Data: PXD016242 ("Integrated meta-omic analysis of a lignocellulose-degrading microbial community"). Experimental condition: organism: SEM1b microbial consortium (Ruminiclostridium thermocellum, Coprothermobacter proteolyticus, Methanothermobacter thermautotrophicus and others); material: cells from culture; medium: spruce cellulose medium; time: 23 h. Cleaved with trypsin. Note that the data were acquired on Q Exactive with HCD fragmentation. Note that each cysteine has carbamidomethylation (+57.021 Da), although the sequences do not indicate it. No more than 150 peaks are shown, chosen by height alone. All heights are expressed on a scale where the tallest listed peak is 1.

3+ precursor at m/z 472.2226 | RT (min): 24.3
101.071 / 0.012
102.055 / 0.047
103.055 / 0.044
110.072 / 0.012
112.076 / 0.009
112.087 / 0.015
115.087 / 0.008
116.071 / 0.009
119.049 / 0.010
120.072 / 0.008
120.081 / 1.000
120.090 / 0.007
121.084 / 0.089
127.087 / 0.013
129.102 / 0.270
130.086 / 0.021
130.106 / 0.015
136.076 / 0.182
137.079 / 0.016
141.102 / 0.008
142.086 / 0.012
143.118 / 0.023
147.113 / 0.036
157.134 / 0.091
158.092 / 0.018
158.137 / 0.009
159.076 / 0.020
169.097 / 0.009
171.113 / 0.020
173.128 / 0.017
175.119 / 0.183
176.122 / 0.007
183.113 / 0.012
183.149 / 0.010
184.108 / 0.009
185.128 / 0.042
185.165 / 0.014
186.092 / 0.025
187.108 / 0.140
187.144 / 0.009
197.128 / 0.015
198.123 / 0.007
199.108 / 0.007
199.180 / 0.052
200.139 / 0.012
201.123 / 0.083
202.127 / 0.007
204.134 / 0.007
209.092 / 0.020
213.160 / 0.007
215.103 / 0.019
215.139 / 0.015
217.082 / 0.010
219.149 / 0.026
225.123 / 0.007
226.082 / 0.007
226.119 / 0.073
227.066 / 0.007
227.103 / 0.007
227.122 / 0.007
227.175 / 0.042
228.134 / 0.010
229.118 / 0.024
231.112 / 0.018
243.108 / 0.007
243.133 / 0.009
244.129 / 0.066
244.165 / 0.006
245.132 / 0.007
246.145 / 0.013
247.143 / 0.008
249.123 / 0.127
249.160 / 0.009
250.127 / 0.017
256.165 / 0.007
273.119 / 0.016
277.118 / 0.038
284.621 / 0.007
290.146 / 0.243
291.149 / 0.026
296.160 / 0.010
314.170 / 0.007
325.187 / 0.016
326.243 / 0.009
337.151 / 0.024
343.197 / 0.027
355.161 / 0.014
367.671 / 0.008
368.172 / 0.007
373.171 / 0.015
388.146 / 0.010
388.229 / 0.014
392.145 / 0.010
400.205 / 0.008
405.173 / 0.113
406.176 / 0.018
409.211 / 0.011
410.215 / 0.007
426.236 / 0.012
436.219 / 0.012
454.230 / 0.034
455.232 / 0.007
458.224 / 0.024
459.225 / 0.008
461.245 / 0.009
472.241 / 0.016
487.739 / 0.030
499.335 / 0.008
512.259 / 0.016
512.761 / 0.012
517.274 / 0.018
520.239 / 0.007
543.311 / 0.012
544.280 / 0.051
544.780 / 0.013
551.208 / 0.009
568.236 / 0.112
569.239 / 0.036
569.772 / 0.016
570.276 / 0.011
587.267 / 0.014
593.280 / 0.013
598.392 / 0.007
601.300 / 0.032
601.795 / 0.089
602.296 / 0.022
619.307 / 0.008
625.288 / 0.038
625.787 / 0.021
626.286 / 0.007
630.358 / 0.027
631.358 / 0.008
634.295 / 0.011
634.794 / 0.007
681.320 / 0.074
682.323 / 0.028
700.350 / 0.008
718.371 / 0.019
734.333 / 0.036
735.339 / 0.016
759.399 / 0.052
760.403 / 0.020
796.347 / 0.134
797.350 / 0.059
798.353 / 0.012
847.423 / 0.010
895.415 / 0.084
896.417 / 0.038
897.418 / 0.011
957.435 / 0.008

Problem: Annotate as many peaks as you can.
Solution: 175.119 y1, 290.146 y2, 405.173 y3, 568.236 y4, 284.621 y4++, 681.320 y5, 796.347 y6, 895.415 y7, 512.259 y8++, 569.772 y9++, 634.295 y10++, 277.118 b2, 392.145 b3, 520.239 b4, 619.307 b5, 734.333 b6, 367.671 b6++, 847.423 b7, 158.092 y1-NH3, 273.119 y2-NH3, 388.146 y3-NH3, 551.208 y4-NH3, 625.288 y10-H2O++, 601.300 b5-H2O, 249.123 a2, 187.108 int(VD-CO), 201.123 int(DL-CO), 215.103 int(VD), 229.118 int(DL), 244.129 int(DK), 343.197 int(DKV), 355.161 int(EDK-H2O), 373.171 int(EDK), 458.224 int(DKVD), 472.241 int(EDKV), 102.055 immonium E, 112.087 immonium R-NH3, 120.081 immonium F, 136.076 immonium Y, 121.084 immonium F M+1, 137.079 immonium Y M+1, 176.122 y1 M+1, 202.127 int(DL-CO) M+1, 245.132 int(DK) M+1, 250.127 a2 M+1, 291.149 y2 M+1, 368.172 b6++ M+1, 406.176 y3 M+1, 459.225 int(DKVD) M+1, 512.761 y8++ M+1, 569.239 y4 M+1, 570.276 y9++ M+1, 625.787 y10-H2O++ M+1, 626.286 y10-H2O++ M+2, 634.794 y10++ M+1, 682.323 y5 M+1, 735.339 b6 M+1, 797.350 y6 M+1, 798.353 y6 M+2, 896.417 y7 M+1, 897.418 y7 M+2

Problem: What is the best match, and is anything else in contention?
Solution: FEDKVDLYDDR
Est. probability: 99%
Other contenders: n/a

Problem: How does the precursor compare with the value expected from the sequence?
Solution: The computed m/z is 472.2210; the error is therefore +3.4 ppm.

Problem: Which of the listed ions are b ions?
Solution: b2, b3, b4, b5, b6 and b7.